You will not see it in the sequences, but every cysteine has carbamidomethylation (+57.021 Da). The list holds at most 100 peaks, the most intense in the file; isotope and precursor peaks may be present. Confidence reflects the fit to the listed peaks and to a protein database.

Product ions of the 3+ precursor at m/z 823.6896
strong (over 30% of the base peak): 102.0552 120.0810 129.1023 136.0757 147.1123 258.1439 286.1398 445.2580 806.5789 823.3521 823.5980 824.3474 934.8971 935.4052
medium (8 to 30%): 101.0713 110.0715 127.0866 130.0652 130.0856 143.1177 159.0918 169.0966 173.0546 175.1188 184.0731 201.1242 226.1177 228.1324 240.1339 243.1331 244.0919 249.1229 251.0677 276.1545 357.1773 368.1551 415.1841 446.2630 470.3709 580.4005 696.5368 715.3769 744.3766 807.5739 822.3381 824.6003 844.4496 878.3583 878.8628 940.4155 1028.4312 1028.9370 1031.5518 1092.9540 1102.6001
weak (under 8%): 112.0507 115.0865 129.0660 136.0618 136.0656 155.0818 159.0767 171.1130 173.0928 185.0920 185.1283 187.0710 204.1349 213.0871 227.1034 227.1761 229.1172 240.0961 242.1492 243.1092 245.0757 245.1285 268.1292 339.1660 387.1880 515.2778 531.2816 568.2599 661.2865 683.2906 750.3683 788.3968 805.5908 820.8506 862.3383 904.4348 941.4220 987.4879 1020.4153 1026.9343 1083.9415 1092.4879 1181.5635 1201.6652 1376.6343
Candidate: DGLEWLDENQEAEKEDYEEK
Conf.: almost certain
PTMs: none; Chemical formula: C105H153N25O44; Precursor mass error: -1.4 ppm; Cleavages seen: 11 of 19
Peak annotations: imm. Q (101.0713) | imm. E (102.0552) | y1-H2O (129.1023) | y2-NH3²⁺ (130.0652) | y1-NH3 (130.0856) | imm. Y (136.0757) | y1 (147.1123) | imm. W (159.0918) | b2 (173.0546) | a3 (258.1439) | b3-H2O (268.1292) | y2 (276.1545) | b3 (286.1398) | y3-H2O (387.1880) | b4 (415.1841) | y4 (568.2599) | y5 (683.2906) | y13²⁺ (820.8506) | y14²⁺ (878.3583) | y14²⁺ isotope (878.8628) | y15²⁺ (934.8971) | y15²⁺ isotope (935.4052) | y7 (940.4155) | y7 isotope (941.4220) | y17-NH3²⁺ (1083.9415) | y17²⁺ (1092.4879)

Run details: Organism of origin: Chlorella vulgaris. Sample conditions: material: whole cells; treatment: spark discharge; extract: pellet; time: directly processed. Digested with trypsin. The mass spectrometer used was Q Exactive, with HCD as the fragmentation method.